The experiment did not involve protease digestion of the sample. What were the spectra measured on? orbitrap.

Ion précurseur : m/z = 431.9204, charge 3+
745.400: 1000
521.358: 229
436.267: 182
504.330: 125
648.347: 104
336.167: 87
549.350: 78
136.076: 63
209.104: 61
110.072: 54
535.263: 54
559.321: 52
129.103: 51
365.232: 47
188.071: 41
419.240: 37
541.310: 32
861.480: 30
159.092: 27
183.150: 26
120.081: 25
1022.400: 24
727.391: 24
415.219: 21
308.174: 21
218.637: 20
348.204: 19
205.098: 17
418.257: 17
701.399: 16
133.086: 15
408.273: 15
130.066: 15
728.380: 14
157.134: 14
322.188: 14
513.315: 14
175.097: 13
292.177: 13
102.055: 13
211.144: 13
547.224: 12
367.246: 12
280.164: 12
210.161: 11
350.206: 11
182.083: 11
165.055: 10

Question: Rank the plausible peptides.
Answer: KVHAIPLRSSW [near certain]

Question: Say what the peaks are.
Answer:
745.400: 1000 [y6]
521.358: 229 [a5]
436.267: 182 [b4]
504.330: 125 [?]
648.347: 104 [y5]
336.167: 87 [?]
549.350: 78 [b5]
136.076: 63 [?]
209.104: 61 [internal-HA]
110.072: 54 [H immonium]
535.263: 54 [y4]
559.321: 52 [?]
129.103: 51 [?]
365.232: 47 [b3]
188.071: 41 [?]
419.240: 37 [b4-NH3]
541.310: 32 [internal-PLRSS]
861.480: 30 [?]
159.092: 27 [W immonium]
183.150: 26 [?]
120.081: 25 [?]
1022.400: 24 [?]
727.391: 24 [y6-H2O]
415.219: 21 [?]
308.174: 21 [internal-VHA]
218.637: 20 [b4²⁺]
348.204: 19 [b3-NH3]
205.098: 17 [y1]
418.257: 17 [b4-H2O]
701.399: 16 [?]
133.086: 15 [?]
408.273: 15 [a4]
130.066: 15 [?]
728.380: 14 [y6-NH3]
157.134: 14 [?]
322.188: 14 [internal-HAI]
513.315: 14 [?]
175.097: 13 [?]
292.177: 13 [?]
102.055: 13 [?]
211.144: 13 [b2-NH3]
547.224: 12 [?]
367.246: 12 [internal-PLR]
280.164: 12 [?]
210.161: 11 [b2-H2O]
350.206: 11 [?]
182.083: 11 [?]
165.055: 10 [?]

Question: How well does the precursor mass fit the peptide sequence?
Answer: Theory gives m/z 431.9191; the error is then +3.1 ppm.